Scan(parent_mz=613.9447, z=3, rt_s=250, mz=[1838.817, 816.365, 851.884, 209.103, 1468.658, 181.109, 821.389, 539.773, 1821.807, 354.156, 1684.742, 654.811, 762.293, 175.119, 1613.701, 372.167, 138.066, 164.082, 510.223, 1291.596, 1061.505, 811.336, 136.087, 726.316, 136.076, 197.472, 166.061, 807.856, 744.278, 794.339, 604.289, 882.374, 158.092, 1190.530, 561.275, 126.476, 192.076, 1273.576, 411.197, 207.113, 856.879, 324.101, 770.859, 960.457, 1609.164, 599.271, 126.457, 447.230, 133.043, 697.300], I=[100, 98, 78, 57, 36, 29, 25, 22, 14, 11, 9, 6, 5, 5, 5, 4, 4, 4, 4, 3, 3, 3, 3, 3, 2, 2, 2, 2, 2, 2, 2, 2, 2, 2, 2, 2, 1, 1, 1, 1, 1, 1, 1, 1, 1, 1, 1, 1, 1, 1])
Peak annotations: y1 at 175.119, y4 at 447.230, y5 at 561.275, y7 at 821.389, y7^2 at 411.197, y9^2 at 539.773, y10^2 at 604.289, y11^2 at 654.811, y12 at 1468.658, y13^2 at 816.365, y14^2 at 851.884, b2 at 209.103, b3 at 372.167, b6 at 762.293, b8^2 at 510.223, b11^2 at 697.300, y1-17 at 158.092, y8-17 at 960.457, y9-17 at 1061.505, y11-17 at 1291.596, y12-17^2 at 726.316, y13-18 at 1613.701, y13-17^2 at 807.856, y14-18 at 1684.742, b3-18 at 354.156, b6-18 at 744.278, a2 at 181.109, internal YC[Carbamidomethyl] at 324.101, immonium C(cam) at 133.043, immonium Y at 136.076
Rank 1: HAYC[Carbamidomethyl]TETRPYNQGSR (99%)
Modified residues: carbamidomethylation on C4
Calculated mass: 1838.8118 Da
Precursor error: +0.2 ppm
Bond coverage: 10 of 14
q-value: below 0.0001
From protein: Methylthioribose-1-phosphate isomerase (MRI1, A0A8S9A081)
Organism: Sordaria macrospora
Stretches of unproven order: T7-R8, P9-Y10, Q12-S14

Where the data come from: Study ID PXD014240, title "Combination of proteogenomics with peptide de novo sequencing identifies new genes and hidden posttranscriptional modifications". The sample derives from Sordaria macrospora. The sample: strain: R19027 (wild type); genotype: wild type; genome: PRJNA391581; material: mycelium; time: 7 days; medium: BMM liquid medium; method: trypsin digestion, pH 8. Peptides were produced with trypsin as the protease.